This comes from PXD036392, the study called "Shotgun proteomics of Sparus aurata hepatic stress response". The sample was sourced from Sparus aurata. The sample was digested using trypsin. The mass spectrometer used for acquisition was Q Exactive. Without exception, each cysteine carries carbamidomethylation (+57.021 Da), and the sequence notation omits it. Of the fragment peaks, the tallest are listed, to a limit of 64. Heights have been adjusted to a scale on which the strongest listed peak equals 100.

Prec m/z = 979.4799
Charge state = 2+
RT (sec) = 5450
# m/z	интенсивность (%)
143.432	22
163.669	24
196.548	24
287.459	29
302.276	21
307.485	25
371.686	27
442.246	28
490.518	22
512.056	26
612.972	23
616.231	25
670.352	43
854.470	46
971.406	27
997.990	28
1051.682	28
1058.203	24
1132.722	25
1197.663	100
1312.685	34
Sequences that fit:
  ISNSDEDPFVAIHADSKL, 60%
What each peak is: 670.352 [y6], 854.470 [y8], 1197.663 [y11], 1312.685 [y12]